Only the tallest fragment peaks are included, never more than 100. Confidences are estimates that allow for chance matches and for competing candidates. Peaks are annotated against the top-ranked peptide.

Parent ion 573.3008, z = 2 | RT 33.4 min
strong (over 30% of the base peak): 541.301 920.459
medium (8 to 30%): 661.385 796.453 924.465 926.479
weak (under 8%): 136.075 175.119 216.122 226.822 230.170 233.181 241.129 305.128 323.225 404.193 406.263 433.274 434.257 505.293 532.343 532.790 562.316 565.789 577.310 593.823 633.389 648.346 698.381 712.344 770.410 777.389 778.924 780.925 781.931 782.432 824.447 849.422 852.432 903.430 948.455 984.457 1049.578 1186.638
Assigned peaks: 175.119 y1; 712.344 y6; 434.257 b1; 505.293 b2; 562.316 b3; 661.385 b4; 824.447 b5; 305.128 y2-NH3; 577.310 y5-CH4SO; 648.346 y6-CH4SO; 406.263 a1; 633.389 a4; 796.453 a5; 541.301 p-CH4SO++; 136.075 Y immonium
Peptide matches:
1) [TMTpro]-EAGVYM[Oxidation]R [0.90]
Mods: a TMTpro tag on the N-terminus and oxidation on M6
Molecular formula: C43[13C]7H81N11[15N]2O15S
Calculated mass: 1144.5871 Da
Backbone bonds with an ion: 6 of 6
Precursor neutral mass: 1144.587 Da
Order not shown by the fragments: none

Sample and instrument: The proteins had been digested by trypsin. Source instrument: Orbitrap Fusion Lumos.